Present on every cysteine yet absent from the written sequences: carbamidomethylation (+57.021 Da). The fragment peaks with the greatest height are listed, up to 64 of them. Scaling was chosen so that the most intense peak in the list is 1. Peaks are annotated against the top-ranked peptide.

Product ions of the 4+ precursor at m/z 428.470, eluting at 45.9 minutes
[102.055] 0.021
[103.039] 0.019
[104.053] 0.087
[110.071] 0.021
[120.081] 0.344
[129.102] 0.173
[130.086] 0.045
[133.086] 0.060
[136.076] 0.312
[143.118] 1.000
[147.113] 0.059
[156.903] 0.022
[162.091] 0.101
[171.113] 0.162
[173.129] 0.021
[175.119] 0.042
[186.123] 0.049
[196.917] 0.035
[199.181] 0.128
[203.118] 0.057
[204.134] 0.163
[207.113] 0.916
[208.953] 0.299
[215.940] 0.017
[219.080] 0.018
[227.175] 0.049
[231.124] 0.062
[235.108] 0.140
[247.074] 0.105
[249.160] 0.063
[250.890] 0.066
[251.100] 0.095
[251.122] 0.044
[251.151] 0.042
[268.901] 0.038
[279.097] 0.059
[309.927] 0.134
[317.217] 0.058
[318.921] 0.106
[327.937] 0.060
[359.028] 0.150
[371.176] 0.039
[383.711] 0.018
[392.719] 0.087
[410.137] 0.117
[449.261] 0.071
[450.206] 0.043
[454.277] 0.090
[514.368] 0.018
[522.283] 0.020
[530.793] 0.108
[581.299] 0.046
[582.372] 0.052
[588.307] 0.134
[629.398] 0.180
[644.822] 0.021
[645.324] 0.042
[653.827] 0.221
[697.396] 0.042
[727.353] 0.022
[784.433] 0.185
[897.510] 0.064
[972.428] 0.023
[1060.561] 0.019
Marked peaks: 147.11: y1, 204.13: y2, 317.22: y3, 454.28: y4, 582.37: y5, 697.40: y6, 784.43: y7, 392.72: y7^2+, 897.51: y8, 449.26: y8^2+, 530.79: y9^2+, 588.31: y10^2+, 653.83: y11^2+, 171.11: b2, 129.10: y1-18, 130.09: y1-17, 186.12: y2-18, 383.71: y7-18^2+, 522.28: y9-17^2+, 644.82: y11-18^2+, 143.12: a2, 207.11: internal SF-28, 219.08: internal MD-28, 235.11: internal SF, 247.07: internal MD, 251.15: internal HL, 279.10: internal DY, 410.14: internal MDY, 104.05: imm M, 110.07: imm H, 120.08: imm F, 136.08: imm Y
Interpretation: GISFMDYLSDKHLGK
Chance of being right: 99%
Modifications: none
Chemical formula: C77H119N19O23S
Share of listed intensity explained: 70%
Source protein: Bridge-like lipid transfer protein family member 3B (BLTP3B, A0JNW5)
Position in protein: 960-974
Taxon: Homo sapiens
Order not fixed by the main ion series: G1-I2, S3-F4

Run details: The sample derives from Homo sapiens. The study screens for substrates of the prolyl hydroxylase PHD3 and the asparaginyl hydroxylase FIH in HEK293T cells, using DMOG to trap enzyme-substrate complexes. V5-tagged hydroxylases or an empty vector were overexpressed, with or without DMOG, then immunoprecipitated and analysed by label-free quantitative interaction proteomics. Sample conditions: strain: HEK293T; medium: DMEM with 10% fetal calf serum and 2 mM glutamine; method: Q Exactive, HCD, label-free. The digest was prepared with trypsin. The fragments were produced by HCD.